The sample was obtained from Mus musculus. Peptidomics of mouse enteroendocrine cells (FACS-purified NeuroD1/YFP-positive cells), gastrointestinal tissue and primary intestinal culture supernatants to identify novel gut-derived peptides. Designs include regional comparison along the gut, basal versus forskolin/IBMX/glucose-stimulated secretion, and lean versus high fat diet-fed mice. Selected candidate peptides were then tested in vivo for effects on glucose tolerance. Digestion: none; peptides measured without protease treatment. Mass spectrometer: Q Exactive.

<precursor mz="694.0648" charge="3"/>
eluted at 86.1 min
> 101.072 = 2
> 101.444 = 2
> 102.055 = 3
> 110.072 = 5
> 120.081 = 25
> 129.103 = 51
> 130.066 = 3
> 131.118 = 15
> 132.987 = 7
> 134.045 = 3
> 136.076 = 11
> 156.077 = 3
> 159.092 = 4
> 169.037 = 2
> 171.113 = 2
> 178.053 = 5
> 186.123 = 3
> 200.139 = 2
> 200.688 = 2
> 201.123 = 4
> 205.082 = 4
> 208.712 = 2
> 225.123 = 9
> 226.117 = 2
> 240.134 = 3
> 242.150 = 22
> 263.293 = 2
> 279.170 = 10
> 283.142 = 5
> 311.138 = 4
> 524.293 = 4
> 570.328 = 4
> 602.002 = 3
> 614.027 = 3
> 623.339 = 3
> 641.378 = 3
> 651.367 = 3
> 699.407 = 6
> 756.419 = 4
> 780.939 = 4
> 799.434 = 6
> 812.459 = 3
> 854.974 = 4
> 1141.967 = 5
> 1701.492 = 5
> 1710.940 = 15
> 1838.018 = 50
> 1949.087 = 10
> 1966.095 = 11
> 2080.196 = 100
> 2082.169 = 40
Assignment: LQKSLAAATGKQELAKYFL [fairly confident]
Mods: none
Elemental formula: C96H158N24O27
Calculated mass: 2079.1728 Da
Protein: Somatostatin (Sst, P60041)
Residues: 35-53
Organism: Mus musculus
Fragment ions: 101.072 = Q immonium | 102.055 = E immonium | 120.081 = F immonium | 136.076 = Y immonium | 225.123 = b2-NH3 | 242.150 = b2 | 279.170 = y2 | 570.328 = y4 | 812.459 = y15^2+ | 1710.940 = y16 | 1949.087 = b18